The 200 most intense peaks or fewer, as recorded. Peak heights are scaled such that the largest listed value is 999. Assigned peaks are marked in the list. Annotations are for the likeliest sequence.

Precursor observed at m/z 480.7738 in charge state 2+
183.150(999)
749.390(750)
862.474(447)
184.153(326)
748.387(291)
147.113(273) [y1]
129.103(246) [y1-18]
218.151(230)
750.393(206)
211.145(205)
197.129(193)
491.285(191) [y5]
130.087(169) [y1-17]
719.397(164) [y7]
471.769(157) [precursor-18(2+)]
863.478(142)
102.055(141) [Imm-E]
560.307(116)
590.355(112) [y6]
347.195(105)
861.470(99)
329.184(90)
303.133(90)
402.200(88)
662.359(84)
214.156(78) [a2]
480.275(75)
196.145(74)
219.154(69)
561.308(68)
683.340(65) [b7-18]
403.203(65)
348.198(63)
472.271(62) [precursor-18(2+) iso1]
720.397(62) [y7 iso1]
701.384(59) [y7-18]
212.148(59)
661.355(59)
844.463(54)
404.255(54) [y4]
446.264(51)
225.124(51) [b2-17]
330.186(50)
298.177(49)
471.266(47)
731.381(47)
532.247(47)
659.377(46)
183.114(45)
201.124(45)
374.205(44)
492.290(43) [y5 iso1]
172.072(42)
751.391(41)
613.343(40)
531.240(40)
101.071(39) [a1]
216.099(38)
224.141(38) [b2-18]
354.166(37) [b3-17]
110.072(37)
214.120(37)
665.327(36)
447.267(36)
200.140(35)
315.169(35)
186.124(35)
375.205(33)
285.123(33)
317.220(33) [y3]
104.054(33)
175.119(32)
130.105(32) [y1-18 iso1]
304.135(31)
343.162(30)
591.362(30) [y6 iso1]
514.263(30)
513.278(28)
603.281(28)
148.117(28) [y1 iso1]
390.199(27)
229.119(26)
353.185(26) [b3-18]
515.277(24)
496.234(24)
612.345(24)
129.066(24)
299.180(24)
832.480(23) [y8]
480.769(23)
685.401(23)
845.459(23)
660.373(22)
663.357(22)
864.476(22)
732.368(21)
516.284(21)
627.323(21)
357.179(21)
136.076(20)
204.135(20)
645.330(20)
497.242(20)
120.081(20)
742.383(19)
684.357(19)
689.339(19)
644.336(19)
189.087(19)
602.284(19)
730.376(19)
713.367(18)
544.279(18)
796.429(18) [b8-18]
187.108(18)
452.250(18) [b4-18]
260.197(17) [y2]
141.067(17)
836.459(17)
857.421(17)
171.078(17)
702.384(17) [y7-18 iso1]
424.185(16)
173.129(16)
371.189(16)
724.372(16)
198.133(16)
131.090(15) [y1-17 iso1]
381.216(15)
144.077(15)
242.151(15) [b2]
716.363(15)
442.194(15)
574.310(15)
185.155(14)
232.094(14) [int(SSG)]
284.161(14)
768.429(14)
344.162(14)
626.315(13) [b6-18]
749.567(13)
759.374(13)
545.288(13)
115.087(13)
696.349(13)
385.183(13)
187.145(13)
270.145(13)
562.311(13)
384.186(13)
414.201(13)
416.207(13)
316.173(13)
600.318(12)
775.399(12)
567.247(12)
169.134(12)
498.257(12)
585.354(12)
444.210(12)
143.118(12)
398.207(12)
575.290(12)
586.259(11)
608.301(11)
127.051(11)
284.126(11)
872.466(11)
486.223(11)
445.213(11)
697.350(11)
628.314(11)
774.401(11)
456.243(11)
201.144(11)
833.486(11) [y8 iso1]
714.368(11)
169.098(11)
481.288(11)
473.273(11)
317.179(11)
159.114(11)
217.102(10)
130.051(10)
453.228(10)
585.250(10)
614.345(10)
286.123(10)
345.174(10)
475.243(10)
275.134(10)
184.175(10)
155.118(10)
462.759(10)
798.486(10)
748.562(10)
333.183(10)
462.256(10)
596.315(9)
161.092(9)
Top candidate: QLEVSSGIK - 99%
Molecular formula: C41H73N11O15
Error: +4.5 ppm
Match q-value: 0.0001
Taxon: Saccharomyces cerevisiae
Residues whose order the peaks leave open: none

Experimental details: Organism: Saccharomyces cerevisiae. Proteins were proteolysed with trypsin. Precursor fragmentation: HCD.